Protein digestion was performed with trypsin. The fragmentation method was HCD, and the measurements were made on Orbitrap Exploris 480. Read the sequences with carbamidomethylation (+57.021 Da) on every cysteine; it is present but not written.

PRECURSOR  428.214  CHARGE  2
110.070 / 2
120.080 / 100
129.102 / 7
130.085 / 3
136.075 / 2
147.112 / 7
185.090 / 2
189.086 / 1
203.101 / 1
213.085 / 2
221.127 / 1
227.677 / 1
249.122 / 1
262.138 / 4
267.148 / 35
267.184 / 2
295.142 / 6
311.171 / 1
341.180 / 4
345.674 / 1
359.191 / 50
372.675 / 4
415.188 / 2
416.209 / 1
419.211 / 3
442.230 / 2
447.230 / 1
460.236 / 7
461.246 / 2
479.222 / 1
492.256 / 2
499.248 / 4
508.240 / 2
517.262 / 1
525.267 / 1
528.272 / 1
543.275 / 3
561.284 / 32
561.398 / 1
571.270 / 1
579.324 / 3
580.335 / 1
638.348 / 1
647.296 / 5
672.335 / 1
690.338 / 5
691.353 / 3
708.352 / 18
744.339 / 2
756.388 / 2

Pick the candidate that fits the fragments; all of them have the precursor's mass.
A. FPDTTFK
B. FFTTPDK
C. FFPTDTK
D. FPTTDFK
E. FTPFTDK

The answer is FFTTPDK, option B.

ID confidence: high
Identified fragments: 147.112 = y1; 262.138 = y2; 359.191 = y3; 460.236 = y4; 561.284 = y5; 708.352 = y6; 295.142 = b2; 129.102 = y1-H2O; 130.085 = y1-NH3; 341.180 = y3-H2O; 442.230 = y4-H2O; 543.275 = y5-H2O; 690.338 = y6-H2O; 345.674 = y6-H2O^2+; 479.222 = b4-H2O; 267.148 = a2; 419.211 = p-H2O^2+; 185.090 = int. PD-CO; 203.101 = int. TT; 213.085 = int. PD; 221.127 = int. FT-CO; 249.122 = int. FT; 120.080 = immonium F